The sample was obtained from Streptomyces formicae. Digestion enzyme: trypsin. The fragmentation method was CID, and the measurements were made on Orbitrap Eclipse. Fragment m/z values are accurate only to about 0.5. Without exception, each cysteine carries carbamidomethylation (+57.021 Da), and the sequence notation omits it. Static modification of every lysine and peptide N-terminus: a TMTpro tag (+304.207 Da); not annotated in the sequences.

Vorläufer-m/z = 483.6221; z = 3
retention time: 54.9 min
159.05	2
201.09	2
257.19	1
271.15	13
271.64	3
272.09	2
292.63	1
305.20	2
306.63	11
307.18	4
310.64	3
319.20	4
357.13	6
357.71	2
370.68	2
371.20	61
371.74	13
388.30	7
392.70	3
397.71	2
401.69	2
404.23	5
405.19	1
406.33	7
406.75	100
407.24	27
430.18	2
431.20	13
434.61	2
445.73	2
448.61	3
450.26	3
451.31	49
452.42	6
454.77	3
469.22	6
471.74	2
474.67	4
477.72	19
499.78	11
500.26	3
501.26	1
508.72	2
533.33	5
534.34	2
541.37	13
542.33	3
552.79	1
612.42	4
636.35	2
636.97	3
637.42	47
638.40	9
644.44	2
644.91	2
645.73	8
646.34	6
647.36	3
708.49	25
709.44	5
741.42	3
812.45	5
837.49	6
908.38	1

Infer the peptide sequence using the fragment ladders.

A precursor at m/z 483.6221 with charge 3+ means a neutral mass of 1447.844 Da.

From the C-terminus, the y series, with water plus one proton (19.018) as its origin:
y1 451.31: +432.29 = K(+304.21)
y2 637.42: +186.11 = W
y3 708.49: +71.07 = A
y4 837.49: +129.00 = E
Whole peptide (MH+) minus the last y ion: 611.36 = a gap (could be C(+57.02) + F, or C(+57.02) + M(+15.99), after taking off the terminal +304.21, in either order)

From a start of one proton (1.007), the b ions read from the N-terminal end:
b1 404.23: +403.22 = V with the terminal +304.21
b2 541.37: +137.14 = H
b3 612.42: +71.05 = A
b4 741.42: +129.00 = E
b5 812.45: +71.03 = A
Beyond the last b ion, up to the whole peptide (MH+, less water): 618.39 = a gap (could be K(+304.21) + W, in either order)

Spectrum assigned to VHAEAWK (calc. 1447.843 Da).

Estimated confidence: 99%
Interpreted peaks: W immonium = 159.05 | b2^2+ = 271.15 | b3^2+ = 306.63 | y2^2+ = 319.20 | b4^2+ = 371.20 | b1 = 404.23 | b1 iso1 = 405.19 | b5^2+ = 406.75 | y1 = 451.31 | y1 iso1 = 452.42 | y5^2+ = 454.77 | precursor-18^3+ = 477.72 | b6^2+ = 499.78 | b2 = 541.37 | b2 iso1 = 542.33 | b3 = 612.42 | y2 = 637.42 | y2 iso1 = 638.40 | y3 = 708.49 | y3 iso1 = 709.44 | b4 = 741.42 | b5 = 812.45 | y4 = 837.49